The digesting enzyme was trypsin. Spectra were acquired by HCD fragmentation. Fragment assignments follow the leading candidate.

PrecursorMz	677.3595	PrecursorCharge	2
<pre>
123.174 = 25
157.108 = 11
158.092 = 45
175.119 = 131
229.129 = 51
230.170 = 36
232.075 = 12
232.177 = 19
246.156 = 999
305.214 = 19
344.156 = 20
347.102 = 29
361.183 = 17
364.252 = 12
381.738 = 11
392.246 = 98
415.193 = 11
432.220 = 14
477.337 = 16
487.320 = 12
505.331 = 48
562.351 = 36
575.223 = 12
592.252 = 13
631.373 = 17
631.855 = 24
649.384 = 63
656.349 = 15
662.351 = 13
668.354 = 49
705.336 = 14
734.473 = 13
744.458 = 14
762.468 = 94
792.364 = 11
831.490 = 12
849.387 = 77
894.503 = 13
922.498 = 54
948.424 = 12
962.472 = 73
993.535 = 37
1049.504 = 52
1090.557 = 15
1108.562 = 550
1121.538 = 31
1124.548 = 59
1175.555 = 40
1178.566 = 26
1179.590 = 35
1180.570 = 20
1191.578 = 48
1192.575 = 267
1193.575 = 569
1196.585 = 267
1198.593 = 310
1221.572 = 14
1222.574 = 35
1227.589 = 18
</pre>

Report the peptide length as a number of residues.
A total of 10 residues.

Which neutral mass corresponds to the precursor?
1352.704 Da, which is the difference m/z − 1.00728 multiplied by 2.

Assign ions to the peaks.
175.12 (y1+) | 246.16 (y2+) | 361.18 (y3+) | 432.22 (y4+) | 592.25 (y5+) | 705.34 (y6+) | 792.36 (y7+) | 849.39 (y8+) | 962.47 (y9+) | 392.25 (b1+) | 505.33 (b2+) | 562.35 (b3+) | 649.38 (b4+) | 762.47 (b5+) | 922.50 (b6+) | 993.54 (b7+) | 1108.56 (b8+) | 1179.59 (b9+) | 157.11 (y1-H2O+) | 158.09 (y1-NH3+) | 229.13 (y2-NH3+) | 344.16 (y3-NH3+) | 415.19 (y4-NH3+) | 575.22 (y5-NH3+) | 487.32 (b2-H2O+) | 631.37 (b4-H2O+) | 744.46 (b5-H2O+) | 1090.56 (b8-H2O+) | 364.25 (a1+) | 477.34 (a2+) | 734.47 (a5+) | 894.50 (a6+) | 668.35 (p-H2O++) | 232.08 (internal C[Carbamidomethyl]A) | 347.10 (internal C[Carbamidomethyl]AD) | 305.21 (tag ion)

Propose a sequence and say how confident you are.
* [TMTpro]-SIGSLC[Carbamidomethyl]ADAR (prob. 99%)

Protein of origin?
Myelin proteolipid protein (Plp1, P60202), residues 196 to 205.

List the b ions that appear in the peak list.
b1, b2, b3, b4, b5, b6, b7, b8 and b9.

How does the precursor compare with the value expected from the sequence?
The deviation from the calculated m/z of 677.3594 is +0.1 ppm.

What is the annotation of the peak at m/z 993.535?
m/z 993.535 = b7+; the first 7 residues (SIGSLCA), charge 1+.